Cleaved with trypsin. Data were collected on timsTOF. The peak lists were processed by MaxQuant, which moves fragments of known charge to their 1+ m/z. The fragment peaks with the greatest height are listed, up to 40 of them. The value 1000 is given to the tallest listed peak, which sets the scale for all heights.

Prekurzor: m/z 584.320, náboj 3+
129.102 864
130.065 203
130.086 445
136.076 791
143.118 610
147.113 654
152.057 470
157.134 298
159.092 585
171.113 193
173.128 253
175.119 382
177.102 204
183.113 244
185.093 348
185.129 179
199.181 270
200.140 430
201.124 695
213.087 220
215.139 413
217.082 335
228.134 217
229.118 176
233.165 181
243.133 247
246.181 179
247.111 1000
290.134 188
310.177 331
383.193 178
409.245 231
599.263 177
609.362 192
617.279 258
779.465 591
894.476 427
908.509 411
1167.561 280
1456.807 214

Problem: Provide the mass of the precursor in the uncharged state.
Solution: M = (m/z − 1.00728) × 3 = 1749.938 Da.

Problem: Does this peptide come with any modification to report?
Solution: None.

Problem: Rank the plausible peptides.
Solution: TDSEIALLEGLTVVYK (confidence 99%)

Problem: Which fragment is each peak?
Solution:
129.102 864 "y1-H2O"
130.065 203 "unknown"
130.086 445 "y1-NH3"
136.076 791 "imm(Y)"
143.118 610 "unknown"
147.113 654 "y1"
152.057 470 "unknown"
157.134 298 "unknown"
159.092 585 "unknown"
171.113 193 "unknown"
173.128 253 "unknown"
175.119 382 "unknown"
177.102 204 "unknown"
183.113 244 "unknown"
185.093 348 "unknown"
185.129 179 "unknown"
199.181 270 "unknown"
200.140 430 "unknown"
201.124 695 "unknown"
213.087 220 "unknown"
215.139 413 "unknown"
217.082 335 "b2"
228.134 217 "unknown"
229.118 176 "unknown"
233.165 181 "unknown"
243.133 247 "unknown"
246.181 179 "unknown"
247.111 1000 "unknown"
290.134 188 "unknown"
310.177 331 "y2"
383.193 178 "unknown"
409.245 231 "y3"
599.263 177 "b6-H2O"
609.362 192 "y5"
617.279 258 "b6"
779.465 591 "y7"
894.476 427 "unknown"
908.509 411 "y8"
1167.561 280 "unknown"
1456.807 214 "unknown"

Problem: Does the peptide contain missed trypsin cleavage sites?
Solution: No site was missed.

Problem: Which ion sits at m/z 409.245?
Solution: At m/z 409.245 the ion is y3, which denotes the last 3 residues (VYK), charge 1+.

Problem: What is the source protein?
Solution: Coatomer subunit zeta-1 (Copz1, P61924), residues 55 to 70.